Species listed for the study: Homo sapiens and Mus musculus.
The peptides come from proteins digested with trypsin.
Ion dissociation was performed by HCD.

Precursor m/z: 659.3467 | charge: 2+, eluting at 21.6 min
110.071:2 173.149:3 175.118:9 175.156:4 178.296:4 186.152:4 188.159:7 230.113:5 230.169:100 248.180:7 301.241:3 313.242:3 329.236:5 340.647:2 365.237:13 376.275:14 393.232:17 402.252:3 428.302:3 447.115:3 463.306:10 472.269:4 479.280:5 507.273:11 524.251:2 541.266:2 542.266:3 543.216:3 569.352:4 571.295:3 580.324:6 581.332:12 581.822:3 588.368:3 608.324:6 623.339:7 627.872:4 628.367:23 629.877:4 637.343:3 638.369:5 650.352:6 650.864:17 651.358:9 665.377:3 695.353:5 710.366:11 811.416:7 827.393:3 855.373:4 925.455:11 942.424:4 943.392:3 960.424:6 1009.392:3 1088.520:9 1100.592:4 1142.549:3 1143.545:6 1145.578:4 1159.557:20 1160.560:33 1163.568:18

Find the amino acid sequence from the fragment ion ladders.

With m/z 659.3467 and charge 2+, the precursor has a neutral mass of 1316.679 Da.

y series | from C-terminus | start H2O + H+ (19.018):
y1 376.275: +357.257 = K(+229.16)
y2 463.306: +87.031 = S
y3 623.339: +160.033 = C(+57.02)
y4 710.366: +87.027 = S
y5 811.416: +101.050 = T
y6 925.455: +114.039 = N
Step from the last y ion to MH+: 392.23 = Y with the terminal +229.16

b ladder from the N-terminus, baseline proton = 1.007:
b1 393.232: +392.225 = Y with the terminal +229.16
b2 507.273: +114.041 = N
b3 608.324: +101.051 = T
b4 695.353: +87.029 = S
b5 855.373: +160.020 = C(+57.02)
b6 942.424: +87.051 = S
(MH+ - H2O) less the final b ion: 357.25 = K(+229.16)

The matching peptide is (+229.16)-YNTSC(+57.02)SK(+229.16); 1316.680 Da is its calculated mass.

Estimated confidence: 99%
Labelled peaks: 230.17 [tag ion], 365.24 [a(1)], 376.28 [y(1)], 393.23 [b(1)], 463.31 [y(2)], 479.28 [a(2)], 507.27 [b(2)], 580.32 [a(3)], 608.32 [b(3)], 623.34 [y(3)], 695.35 [b(4)], 710.37 [y(4)], 811.42 [y(5)], 827.39 [a(5)], 855.37 [b(5)], 925.46 [y(6)], 942.42 [b(6)]